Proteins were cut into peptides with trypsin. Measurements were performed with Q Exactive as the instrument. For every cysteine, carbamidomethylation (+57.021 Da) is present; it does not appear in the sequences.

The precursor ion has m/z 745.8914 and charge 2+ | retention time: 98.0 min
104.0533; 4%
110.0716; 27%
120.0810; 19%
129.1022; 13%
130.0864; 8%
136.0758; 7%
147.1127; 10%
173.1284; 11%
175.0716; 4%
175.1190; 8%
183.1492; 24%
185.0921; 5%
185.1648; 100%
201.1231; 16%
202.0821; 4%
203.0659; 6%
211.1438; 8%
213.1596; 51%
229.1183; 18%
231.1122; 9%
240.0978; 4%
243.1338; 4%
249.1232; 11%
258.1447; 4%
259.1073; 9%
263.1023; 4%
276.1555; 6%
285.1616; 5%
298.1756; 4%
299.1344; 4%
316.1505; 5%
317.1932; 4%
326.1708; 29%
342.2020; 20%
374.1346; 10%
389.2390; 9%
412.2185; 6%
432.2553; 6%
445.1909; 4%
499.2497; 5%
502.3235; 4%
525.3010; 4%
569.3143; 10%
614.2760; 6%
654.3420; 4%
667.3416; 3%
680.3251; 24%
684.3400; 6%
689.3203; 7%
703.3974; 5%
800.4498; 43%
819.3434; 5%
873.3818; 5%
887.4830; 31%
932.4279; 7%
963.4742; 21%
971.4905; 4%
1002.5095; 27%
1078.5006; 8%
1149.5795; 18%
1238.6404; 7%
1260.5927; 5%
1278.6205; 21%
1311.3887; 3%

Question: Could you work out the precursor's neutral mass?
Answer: Mass (neutral) 1489.768 Da, computed as (m/z − 1.00728) × 2.

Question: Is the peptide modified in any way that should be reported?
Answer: No reportable modification.

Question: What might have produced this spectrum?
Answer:
1. IVEFDSPSNLLEK (0.99)

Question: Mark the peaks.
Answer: a2 (185.1648), b2 (213.1596), y7 (800.4498), y8 (887.4830), y9 (1002.5095), y11 (1278.6205), b3 (342.2020), F immonium (120.0810), y10 (1149.5795), internal-VE (229.1183), internal-VE-28 (201.1231), y1-18 (129.1022), y1 (147.1127), y3 (389.2390), y1-17 (130.0864), y2 (276.1555), internal-PSNL (412.2185), internal-DS (203.0659), y6 (703.3974), internal-SP (185.0921), internal-DS-28 (175.0716), y2-18 (258.1447), internal-FD (263.1023), internal-PSNLL (525.3010), y4 (502.3235), internal-PSNLLE (654.3420), internal-PSN (299.1344), internal-SN (202.0821), internal-LE (243.1338)

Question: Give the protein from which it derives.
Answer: Canalicular multispecific organic anion transporter 1 (abcc2, A0A8P4K7F6), residues 1548 to 1560.

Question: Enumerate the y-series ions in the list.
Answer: y1, y2, y3, y4, y6, y7, y8, y9, y10 and y11.

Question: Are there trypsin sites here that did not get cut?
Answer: None.

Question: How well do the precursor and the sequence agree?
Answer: The deviation from the calculated m/z of 745.8905 is +1.2 ppm.